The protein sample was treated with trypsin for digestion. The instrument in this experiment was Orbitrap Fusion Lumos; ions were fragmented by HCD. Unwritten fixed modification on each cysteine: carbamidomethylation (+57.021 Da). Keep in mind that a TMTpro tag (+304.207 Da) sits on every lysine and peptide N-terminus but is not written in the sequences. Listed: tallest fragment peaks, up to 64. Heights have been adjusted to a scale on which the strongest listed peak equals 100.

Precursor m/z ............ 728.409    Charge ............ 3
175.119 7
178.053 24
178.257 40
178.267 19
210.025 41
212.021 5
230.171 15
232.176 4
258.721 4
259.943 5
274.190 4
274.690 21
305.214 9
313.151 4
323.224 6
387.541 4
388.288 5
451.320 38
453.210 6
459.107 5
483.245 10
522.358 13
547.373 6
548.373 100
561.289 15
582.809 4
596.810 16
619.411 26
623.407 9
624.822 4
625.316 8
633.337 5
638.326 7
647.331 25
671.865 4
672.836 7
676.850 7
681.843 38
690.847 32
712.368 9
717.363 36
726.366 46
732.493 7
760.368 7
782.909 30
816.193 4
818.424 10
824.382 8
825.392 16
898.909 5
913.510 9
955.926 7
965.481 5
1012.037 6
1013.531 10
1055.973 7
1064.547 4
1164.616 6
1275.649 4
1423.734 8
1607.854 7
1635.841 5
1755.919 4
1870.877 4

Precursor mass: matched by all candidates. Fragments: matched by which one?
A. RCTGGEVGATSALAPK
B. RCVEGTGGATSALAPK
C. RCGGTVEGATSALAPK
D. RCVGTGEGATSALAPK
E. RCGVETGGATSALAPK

Option A: RCTGGEVGATSALAPK.

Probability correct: 0.99
Interpreted peaks: 451.32 = y1, 548.37 = y2, 274.69 = y2(2+), 619.41 = y3, 732.49 = y4, 965.48 = b6, 483.25 = b6(2+), 1064.55 = b7, 561.29 = b8(2+), 596.81 = b9(2+), 647.33 = b10(2+), 690.85 = b11(2+), 726.37 = b12(2+), 782.91 = b13(2+), 1635.84 = b14, 818.42 = b14(2+), 1275.65 = b10-H2O, 638.33 = b10-H2O(2+), 681.84 = b11-H2O(2+), 717.36 = b12-H2O(2+), 1607.85 = a14, 305.21 = cleaved tag